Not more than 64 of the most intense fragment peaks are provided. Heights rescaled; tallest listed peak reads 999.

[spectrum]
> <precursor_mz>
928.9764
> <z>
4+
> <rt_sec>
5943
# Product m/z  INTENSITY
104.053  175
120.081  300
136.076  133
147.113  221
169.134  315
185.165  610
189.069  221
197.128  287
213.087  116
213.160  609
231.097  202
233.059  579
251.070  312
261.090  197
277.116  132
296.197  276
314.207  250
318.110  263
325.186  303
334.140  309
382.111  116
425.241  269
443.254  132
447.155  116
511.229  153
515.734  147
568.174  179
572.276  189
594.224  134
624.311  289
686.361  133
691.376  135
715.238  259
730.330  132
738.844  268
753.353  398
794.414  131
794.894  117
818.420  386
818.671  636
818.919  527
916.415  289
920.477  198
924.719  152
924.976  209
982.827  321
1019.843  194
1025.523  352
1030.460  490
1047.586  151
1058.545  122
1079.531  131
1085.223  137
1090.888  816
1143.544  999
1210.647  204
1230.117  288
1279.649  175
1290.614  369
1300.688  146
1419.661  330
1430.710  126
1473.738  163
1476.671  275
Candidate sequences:
1. VLTEPVQSTSLVGMLTRTPDSEAPDVESREDLIK (strong, 90%)
PTMs: none
Chemical formula: C158H266N42O58S
Calculated mass: 3711.8877 Da
Precursor mass error: -3.0 ppm
Explained intensity: 34%
Backbone bonds with an ion: 12 of 33
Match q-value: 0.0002
Precursor neutral mass: 3711.876 Da
Fragment assignments: 104.053: M immonium | 147.113: y1+ | 185.165: a2+ | 213.160: b2+ | 296.197: b3-H2O+ | 314.207: b3+ | 325.186: int(PVQ) | 425.241: b4-H2O+ | 443.254: b4+ | 686.361: y12++ | 924.719: p-NH3++++ | 924.976: p-NH3++++ iso1 | 982.827: y27+++ | 1025.523: y28+++ | 1058.545: y29+++ | 1079.531: y19++ | 1090.888: y30+++ | 1230.117: y22++ | 1279.649: y23++ | 1300.688: y11+ | 1473.738: y27++

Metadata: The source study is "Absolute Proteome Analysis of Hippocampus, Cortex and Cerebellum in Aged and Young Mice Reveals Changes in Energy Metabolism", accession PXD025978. Derived from Mus musculus. Experimental condition: strain: C57BL/10J; extract: SDS lysate, MED FASP LysC and trypsin digest. Protease used: trypsin. Fragmentation by HCD; spectra measured on Q Exactive HF.